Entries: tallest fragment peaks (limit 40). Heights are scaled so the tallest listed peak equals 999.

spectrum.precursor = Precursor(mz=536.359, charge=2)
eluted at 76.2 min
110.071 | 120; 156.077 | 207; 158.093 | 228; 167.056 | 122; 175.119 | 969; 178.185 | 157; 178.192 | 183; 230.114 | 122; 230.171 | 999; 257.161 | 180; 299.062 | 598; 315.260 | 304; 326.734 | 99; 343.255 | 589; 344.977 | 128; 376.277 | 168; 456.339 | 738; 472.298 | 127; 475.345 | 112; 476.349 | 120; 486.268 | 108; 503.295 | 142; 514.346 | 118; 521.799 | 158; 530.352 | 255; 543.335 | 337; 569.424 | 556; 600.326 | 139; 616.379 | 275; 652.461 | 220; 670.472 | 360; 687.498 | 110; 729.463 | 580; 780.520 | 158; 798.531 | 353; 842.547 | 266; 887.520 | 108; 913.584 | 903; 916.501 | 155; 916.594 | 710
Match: [+229.1629]-LIITQVR
Confidence: 0.70
Other possibilities: [+229.1629]-LLLTQVR (confidence 0.30)
Observed mass: 1070.703 Da
Peak identities (best match):
110.071 | 120 [?]; 156.077 | 207 [?]; 158.093 | 228 [y1-NH3+]; 167.056 | 122 [?]; 175.119 | 969 [y1+]; 178.185 | 157 [?]; 178.192 | 183 [?]; 230.114 | 122 [int TQ]; 230.171 | 999 [cleaved tag]; 257.161 | 180 [y2-NH3+]; 299.062 | 598 [?]; 315.260 | 304 [a1+]; 326.734 | 99 [?]; 343.255 | 589 [b1+]; 344.977 | 128 [?]; 376.277 | 168 [?]; 456.339 | 738 [b2+]; 472.298 | 127 [?]; 475.345 | 112 [?]; 476.349 | 120 [?]; 486.268 | 108 [y4-NH3+]; 503.295 | 142 [y4+]; 514.346 | 118 [?]; 521.799 | 158 [?]; 530.352 | 255 [?]; 543.335 | 337 [?]; 569.424 | 556 [b3+]; 600.326 | 139 [?]; 616.379 | 275 [y5+]; 652.461 | 220 [b4-H2O+]; 670.472 | 360 [b4+]; 687.498 | 110 [?]; 729.463 | 580 [y6+]; 780.520 | 158 [b5-H2O+]; 798.531 | 353 [b5+]; 842.547 | 266 [?]; 887.520 | 108 [?]; 913.584 | 903 [?]; 916.501 | 155 [?]; 916.594 | 710 [?]

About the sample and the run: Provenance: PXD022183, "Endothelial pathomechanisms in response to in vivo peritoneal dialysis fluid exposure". The biological material was derived from Homo sapiens. The proteins had been digested by trypsin. Run on Q Exactive, fragmented with HCD.